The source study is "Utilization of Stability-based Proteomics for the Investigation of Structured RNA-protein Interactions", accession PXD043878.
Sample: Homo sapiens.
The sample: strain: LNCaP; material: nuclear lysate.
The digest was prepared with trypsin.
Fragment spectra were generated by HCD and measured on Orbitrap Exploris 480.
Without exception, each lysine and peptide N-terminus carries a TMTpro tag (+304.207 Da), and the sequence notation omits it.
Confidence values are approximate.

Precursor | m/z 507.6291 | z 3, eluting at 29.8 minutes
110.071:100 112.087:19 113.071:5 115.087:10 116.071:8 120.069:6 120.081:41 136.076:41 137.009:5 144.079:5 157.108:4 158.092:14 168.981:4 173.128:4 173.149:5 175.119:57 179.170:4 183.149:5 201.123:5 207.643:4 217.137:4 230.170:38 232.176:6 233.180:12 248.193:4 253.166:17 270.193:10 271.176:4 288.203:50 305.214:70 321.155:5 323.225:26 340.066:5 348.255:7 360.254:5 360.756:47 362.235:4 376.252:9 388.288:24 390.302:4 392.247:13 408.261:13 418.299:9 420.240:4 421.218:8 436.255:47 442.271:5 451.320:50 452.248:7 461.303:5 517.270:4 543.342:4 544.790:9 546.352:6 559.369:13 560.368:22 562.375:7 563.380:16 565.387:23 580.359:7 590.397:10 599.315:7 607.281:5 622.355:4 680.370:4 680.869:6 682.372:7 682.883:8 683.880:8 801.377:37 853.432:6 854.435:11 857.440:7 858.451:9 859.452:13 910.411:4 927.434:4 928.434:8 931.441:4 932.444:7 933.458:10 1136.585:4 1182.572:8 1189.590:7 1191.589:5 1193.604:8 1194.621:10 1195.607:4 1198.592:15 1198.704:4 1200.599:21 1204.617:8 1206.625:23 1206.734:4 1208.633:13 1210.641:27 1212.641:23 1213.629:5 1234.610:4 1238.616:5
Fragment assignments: imm R-NH3 112.087 | imm Y 136.076 | cleaved tag 305.214 | y3(2+) 360.756 | a1 408.261 | b1 436.255 | y1 451.320 | y2-NH3 590.397 | b2 599.315 | b4 801.377
Possible sequences:
#1 MYSDLRK | 0.80
#2 something unlisted | 0.20
Precursor neutral mass: 1519.865 Da